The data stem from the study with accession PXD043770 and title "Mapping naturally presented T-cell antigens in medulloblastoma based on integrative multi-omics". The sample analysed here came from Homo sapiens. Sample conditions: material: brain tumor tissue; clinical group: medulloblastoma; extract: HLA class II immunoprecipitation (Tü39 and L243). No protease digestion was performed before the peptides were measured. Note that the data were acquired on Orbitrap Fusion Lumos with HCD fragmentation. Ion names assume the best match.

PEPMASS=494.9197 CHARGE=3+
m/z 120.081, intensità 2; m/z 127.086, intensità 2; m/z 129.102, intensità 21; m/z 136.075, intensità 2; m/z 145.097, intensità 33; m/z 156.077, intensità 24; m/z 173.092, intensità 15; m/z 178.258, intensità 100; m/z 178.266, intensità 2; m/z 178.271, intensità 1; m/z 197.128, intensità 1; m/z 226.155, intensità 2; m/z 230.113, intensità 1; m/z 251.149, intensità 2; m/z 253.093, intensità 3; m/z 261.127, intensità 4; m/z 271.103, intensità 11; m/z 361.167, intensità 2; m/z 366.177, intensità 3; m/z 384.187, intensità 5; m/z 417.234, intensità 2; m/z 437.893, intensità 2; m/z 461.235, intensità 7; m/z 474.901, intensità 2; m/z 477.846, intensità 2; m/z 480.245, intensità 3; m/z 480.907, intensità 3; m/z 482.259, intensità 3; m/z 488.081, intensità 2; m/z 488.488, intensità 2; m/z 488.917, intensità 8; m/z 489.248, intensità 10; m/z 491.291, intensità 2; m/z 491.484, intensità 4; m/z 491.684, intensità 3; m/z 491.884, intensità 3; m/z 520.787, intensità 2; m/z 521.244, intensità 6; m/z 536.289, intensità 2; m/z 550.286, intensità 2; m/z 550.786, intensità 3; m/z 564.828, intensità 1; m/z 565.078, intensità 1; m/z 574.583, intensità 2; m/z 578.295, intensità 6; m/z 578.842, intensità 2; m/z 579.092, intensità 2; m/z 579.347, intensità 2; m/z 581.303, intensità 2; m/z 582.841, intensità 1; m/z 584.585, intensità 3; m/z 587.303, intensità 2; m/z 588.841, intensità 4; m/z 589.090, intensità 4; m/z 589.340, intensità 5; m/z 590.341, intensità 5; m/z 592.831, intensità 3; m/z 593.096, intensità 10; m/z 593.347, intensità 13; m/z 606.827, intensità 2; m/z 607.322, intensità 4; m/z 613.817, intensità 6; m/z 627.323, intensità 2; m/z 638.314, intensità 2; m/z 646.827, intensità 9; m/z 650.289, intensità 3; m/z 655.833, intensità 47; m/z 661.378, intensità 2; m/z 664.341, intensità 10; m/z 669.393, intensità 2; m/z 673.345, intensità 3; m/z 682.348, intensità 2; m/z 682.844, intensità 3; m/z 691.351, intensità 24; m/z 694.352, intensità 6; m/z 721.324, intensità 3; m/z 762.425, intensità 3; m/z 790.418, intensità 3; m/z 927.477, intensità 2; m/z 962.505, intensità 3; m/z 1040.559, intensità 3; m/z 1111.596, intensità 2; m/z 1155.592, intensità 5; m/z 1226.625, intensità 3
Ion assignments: [(655.833, "y11²⁺"), (145.097, "a2"), (156.077, "y1"), (691.351, "y12²⁺"), (173.092, "b2"), (271.103, "y2"), (664.341, "b12²⁺"), (489.248, "precursor-NH3³⁺"), (646.827, "y11-H2O²⁺"), (488.917, "precursor-H2O³⁺"), (461.235, "y12³⁺"), (521.244, "y4"), (384.187, "y3"), (261.127, "y4²⁺"), (682.844, "y12-NH3²⁺"), (762.425, "b7"), (721.324, "y6"), (253.093, "y2-H2O"), (962.505, "b9"), (550.786, "b10²⁺ 13C"), (366.177, "y3-H2O"), (650.289, "y5"), (682.348, "y12-H2O²⁺"), (627.323, "y10²⁺"), (550.286, "b10²⁺"), (120.081, "imm F"), (606.827, "b11²⁺"), (361.167, "y6²⁺"), (417.234, "b8²⁺"), (251.149, "int(HL)"), (230.113, "b3")]
Matches:
1. TAGFRTKAEHLDH, very high, 99%
Formula: C64H99N21O20
Precursor error: -0.2 ppm
Bond coverage: 9 of 12
Taxon: Homo sapiens
Measured neutral mass: 1481.737 Da